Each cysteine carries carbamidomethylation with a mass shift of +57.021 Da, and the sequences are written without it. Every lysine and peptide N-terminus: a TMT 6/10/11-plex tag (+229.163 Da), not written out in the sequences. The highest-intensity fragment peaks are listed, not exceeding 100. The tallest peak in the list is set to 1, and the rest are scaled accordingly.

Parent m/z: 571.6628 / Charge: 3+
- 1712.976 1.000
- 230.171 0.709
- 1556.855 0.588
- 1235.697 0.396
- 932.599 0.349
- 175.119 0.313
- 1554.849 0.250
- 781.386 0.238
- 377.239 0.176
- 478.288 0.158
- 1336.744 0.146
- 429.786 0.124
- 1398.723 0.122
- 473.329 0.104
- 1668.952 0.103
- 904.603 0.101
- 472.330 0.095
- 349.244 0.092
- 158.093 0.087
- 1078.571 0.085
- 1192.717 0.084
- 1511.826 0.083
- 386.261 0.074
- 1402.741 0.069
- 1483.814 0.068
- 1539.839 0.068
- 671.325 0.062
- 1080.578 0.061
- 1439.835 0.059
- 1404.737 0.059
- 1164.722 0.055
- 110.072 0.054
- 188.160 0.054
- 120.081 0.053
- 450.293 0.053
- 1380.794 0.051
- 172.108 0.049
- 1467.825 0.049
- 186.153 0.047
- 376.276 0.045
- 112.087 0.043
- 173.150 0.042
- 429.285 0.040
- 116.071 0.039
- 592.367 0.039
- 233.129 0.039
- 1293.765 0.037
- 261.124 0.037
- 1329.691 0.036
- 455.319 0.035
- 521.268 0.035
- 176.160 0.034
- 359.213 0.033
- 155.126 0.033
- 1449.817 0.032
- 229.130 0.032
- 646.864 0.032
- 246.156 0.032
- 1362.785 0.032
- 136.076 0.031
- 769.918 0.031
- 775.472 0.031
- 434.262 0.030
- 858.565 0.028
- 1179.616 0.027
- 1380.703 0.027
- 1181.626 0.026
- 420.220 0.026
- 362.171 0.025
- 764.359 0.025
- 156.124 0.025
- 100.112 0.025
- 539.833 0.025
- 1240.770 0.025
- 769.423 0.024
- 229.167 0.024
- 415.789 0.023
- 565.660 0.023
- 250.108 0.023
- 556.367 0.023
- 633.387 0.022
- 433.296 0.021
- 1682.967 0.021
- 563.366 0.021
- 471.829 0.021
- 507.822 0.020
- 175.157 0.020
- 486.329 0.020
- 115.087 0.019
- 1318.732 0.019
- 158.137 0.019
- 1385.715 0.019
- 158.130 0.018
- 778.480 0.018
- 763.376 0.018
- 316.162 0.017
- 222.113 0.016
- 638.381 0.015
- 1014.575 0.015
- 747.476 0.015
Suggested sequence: FTPKPYTSSAR - secure
PTMs: only the fixed ones
Calculated mass: 1711.9663 Da
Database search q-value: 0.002
Protein: Tight junction protein 1 (TJP1, Q07157)
Position in protein: 1527-1537
Identified fragments: R-NH3 immonium (112.087), F immonium (120.081), Y immonium (136.076), y1-NH3 (158.093), y1 (175.119), y2-NH3 (229.130), cleaved tag (230.171), y2 (246.156), y3-NH3 (316.162), a1 (349.244), internal-PYT (362.171), b1 (377.239), y4 (420.220), a2 (450.293), b2 (478.288), y5 (521.268), internal-TPK (556.367), precursor-H2O+++ (565.660), b7-H2O++ (638.381), y7-H2O (763.376), y7-NH3 (764.359), y7 (781.386), a4 (904.603), b4 (932.599), a6 (1164.722), b6 (1192.717), y9 (1235.697), b7 (1293.765), y10-H2O (1318.732), y10 (1336.744), b8-H2O (1362.785), b8 (1380.794), a9 (1439.835), b9-H2O (1449.817), b9 (1467.825), precursor (1712.976)

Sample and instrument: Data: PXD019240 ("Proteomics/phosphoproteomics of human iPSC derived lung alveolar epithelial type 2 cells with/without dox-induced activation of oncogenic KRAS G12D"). Source species: Homo sapiens. Proteolysis: trypsin. MS/MS acquired on Q Exactive HF-X. Fragment peaks have been charge-reduced to 1+ wherever their charge could be determined.